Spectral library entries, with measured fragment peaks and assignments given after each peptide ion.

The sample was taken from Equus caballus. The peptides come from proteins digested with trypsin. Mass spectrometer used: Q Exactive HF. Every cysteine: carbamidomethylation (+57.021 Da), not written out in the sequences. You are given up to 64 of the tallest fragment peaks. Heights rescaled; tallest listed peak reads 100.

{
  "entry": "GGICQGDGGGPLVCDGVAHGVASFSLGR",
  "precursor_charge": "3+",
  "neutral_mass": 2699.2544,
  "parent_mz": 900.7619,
  "data": [[133.04, 65, "Imm-C(cam)"], [155.08, 6, "int. GP"], [175.12, 16, "y1"], [178.07, 36], [181.06, 7], [183.15, 16, "int. PL-CO"], [198.09, 9], [200.14, 6, "a3"], [209.10, 6, "int. AH"], [211.14, 15, "int. PL"], [212.10, 7, "int. GGP"], [228.13, 27, "b3"], [232.14, 14, "y2"], [245.16, 20], [268.17, 9, "int. GPL"], [272.07, 11], [275.08, 10], [289.10, 42, "int. CQ"], [295.10, 6], [297.16, 12], [297.19, 6], [303.76, 13], [310.21, 7, "int. PLV"], [311.17, 9], [325.19, 6, "int. GGPL"], [333.09, 10, "int. CDG"], [345.23, 7, "y3"], [346.12, 10, "int. CQG"], [354.21, 11], [360.17, 10, "a4"], [382.21, 15], [388.17, 14, "b4"], [403.14, 9], [432.16, 7, "int. VCDG"], [432.26, 16, "y4"], [437.14, 8], [444.12, 6], [453.28, 7], [455.15, 13], [461.15, 14, "int. CQGD"], [481.28, 9], [515.78, 6, "y10++"], [536.25, 9], [579.33, 12, "y5"], [585.27, 7, "int. PLVCD"], [629.34, 5, "y13++"], [637.29, 6], [665.29, 7], [666.36, 28, "y6"], [737.40, 48, "y7"], [766.87, 8, "y15++"], [816.40, 6, "y16++"], [836.46, 17, "y8"], [893.49, 100, "y9"], [921.47, 8, "y18++"], [1007.50, 7], [1030.54, 62, "y10"], [1101.58, 62, "y11"], [1200.65, 8, "y12"], [1257.67, 53, "y13"], [1372.70, 23, "y14"], [1515.71, 8, "y15-NH3"], [1532.73, 52, "y15"], [1631.80, 19, "y16"]]
}
Estimated confidence: very strong